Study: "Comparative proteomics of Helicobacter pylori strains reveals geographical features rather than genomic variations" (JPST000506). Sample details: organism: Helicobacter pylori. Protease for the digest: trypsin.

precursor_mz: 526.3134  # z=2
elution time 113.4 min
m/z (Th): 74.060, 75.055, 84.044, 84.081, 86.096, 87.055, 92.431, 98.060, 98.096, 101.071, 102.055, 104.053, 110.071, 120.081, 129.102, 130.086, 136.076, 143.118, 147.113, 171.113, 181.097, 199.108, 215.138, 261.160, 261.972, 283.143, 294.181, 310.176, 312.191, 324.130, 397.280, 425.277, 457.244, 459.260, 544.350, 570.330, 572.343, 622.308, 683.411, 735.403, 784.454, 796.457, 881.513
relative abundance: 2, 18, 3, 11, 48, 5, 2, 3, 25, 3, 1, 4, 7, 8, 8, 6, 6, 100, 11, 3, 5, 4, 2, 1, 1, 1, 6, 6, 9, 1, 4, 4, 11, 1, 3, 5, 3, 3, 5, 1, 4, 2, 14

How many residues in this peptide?
The peptide has 8 residues.

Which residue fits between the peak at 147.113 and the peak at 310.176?
Difference 163.063, in line with tyrosine (Y) (residue mass 163.063).

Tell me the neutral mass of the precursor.
Multiplying (m/z − 1.00728) by 2 gives a neutral mass of 1050.612 Da.

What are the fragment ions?
147.113 -> y1+ +K; 310.176 -> y2+ +Y; 457.244 -> y3+ +F; 570.330 -> y4+ +I; 683.411 -> y5+ +L; 784.454 -> y6+ +T; 881.513 -> y7+ +P; 171.113 -> b1+ +[Carbamidomethyl]-I; 129.102 -> y1-H2O+; 130.086 -> y1-NH3+; 143.118 -> a1+; 181.097 -> internal PT-H2O; 199.108 -> internal PT; 215.138 -> internal TL; 261.160 -> internal IF; 294.181 -> internal PTL-H2O; 312.191 -> internal PTL; 425.277 -> internal PTLI; 572.343 -> internal PTLIF; 735.403 -> internal PTLIFY; 74.060 -> T immonium; 84.081 -> K-NH3 immonium; 86.096 -> L/I immonium; 120.081 -> F immonium; 136.076 -> Y immonium

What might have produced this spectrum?
1) [Carbamidomethyl]-IPTLIFYK (prob. 90%)

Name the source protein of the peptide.
DUF953 domain-containing protein (C2R72_00835, A0A2T6Q139, Helicobacter pylori), residues 71 to 78; number of other genes with the same peptide: 18.

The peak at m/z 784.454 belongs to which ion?
m/z 784.454: y6+, the last 6 residues (TLIFYK), charge 1+.

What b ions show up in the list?
b1.

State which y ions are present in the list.
y1, y2, y3, y4, y5, y6 and y7.